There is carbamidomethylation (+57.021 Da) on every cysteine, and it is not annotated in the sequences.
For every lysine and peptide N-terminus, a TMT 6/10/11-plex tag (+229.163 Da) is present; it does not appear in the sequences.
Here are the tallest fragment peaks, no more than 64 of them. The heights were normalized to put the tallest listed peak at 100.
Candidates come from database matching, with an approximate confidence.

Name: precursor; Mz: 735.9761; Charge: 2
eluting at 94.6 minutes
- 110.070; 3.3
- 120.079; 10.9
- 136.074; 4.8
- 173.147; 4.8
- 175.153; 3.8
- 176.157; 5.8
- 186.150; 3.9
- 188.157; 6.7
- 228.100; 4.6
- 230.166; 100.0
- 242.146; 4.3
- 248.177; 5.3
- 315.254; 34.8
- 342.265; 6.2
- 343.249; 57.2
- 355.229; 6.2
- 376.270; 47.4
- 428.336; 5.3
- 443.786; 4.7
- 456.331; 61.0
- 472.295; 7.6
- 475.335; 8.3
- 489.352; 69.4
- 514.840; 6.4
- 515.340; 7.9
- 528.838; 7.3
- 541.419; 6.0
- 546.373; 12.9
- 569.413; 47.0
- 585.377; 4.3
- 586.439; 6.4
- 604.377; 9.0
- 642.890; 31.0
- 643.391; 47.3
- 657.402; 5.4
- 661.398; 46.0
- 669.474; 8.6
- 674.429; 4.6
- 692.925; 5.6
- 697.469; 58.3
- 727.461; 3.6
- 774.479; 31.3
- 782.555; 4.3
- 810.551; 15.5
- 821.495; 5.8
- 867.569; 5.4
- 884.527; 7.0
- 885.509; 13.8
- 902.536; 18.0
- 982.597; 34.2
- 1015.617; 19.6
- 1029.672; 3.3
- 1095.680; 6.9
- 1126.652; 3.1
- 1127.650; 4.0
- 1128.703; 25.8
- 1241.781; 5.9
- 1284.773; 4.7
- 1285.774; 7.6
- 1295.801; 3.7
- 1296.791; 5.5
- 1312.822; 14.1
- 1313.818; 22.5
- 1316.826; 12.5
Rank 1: ILLQIGDIK
Conf.: confident, 99%
PTMs: only the fixed ones
Formula: C63[13C]8H125N13[15N]2O17
Error: -14.3 ppm
Bond coverage: 8 of 8
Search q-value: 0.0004
Protein match: Trafficking protein particle complex subunit 12 (Trappc12, Q8K2L8)
Peak annotations:
mz,ion
376.270,y1 +K
489.352,y2 +I
604.377,y3 +D
661.398,y4 +G
774.479,y5 +I
902.536,y6 +Q
1015.617,y7 +L
1128.703,y8 +L
343.249,b1 +I
456.331,b2 +L
569.413,b3 +L
697.469,b4 +Q
810.551,b5 +I
867.569,b6 +G
982.597,b7 +D
1095.680,b8 +I
643.391,y4-H2O
884.527,y6-H2O
885.509,y6-NH3
315.254,a1
428.336,a2
541.419,a3
669.474,a4
782.555,a5
727.461,precursor-NH3^2+
242.146,int. LQ
355.229,int. LLQ
230.166,intact tag

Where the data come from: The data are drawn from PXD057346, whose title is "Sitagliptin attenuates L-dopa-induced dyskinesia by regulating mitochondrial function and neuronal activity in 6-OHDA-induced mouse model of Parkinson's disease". Sample origin: Mus musculus. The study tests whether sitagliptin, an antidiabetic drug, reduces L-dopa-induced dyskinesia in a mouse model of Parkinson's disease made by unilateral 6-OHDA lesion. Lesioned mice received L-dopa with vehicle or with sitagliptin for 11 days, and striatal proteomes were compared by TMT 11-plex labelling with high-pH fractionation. The sample: run type: fraction series; material: striatum; mixed conditions: vehicle + L-dopa and sitagliptin + L-dopa; fraction: fraction 03. The protease here was trypsin. The instrument in this experiment was Orbitrap Exploris 240; ions were fragmented by HCD.